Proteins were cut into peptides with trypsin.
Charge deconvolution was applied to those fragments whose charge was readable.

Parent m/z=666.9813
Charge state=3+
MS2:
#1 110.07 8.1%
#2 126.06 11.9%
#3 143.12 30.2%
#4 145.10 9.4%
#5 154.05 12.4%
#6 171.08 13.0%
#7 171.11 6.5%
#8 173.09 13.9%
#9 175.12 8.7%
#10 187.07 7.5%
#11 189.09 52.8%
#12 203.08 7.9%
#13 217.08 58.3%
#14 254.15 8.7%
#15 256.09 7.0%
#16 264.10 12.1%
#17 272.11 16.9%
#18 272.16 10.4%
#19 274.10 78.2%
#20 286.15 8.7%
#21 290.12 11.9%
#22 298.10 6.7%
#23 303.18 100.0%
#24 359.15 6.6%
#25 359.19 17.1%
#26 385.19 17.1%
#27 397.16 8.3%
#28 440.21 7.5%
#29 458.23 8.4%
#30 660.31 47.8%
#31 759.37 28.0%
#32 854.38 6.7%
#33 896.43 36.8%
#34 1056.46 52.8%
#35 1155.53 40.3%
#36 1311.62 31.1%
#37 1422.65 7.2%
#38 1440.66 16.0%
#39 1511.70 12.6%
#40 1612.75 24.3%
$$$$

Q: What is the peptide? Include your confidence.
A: SEGITAEGVVC(+57.02)HVGNADQR
Confidence: almost certain

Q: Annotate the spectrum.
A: 110.07 -> imm H | 143.12 -> internal GI-CO | 145.10 -> internal TA-CO | 171.11 -> internal GI | 173.09 -> internal TA | 175.12 -> y1 | 187.07 -> internal EG | 189.09 -> a2 | 217.08 -> b2 | 254.15 -> internal GIT-H2O | 256.09 -> b3-H2O | 272.16 -> internal GIT | 274.10 -> b3 | 298.10 -> internal C(+57.02)H | 303.18 -> y2 | 359.15 -> internal TAEG | 397.16 -> internal VC(+57.02)H | 660.31 -> y6 | 759.37 -> y7 | 896.43 -> y8 | 1056.46 -> y9 | 1155.53 -> y10 | 1311.62 -> y12 | 1422.65 -> y13-H2O | 1440.66 -> y13 | 1511.70 -> y14 | 1612.75 -> y15

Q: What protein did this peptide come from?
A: SFRICE_000871 (LOC118272874, A0A2H1VNY5, Spodoptera frugiperda), residues 80 to 98.

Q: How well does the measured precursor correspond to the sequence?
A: Error -0.2 ppm vs. calculated m/z 666.9814.

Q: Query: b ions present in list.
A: b2 and b3.

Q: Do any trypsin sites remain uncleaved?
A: No site was missed.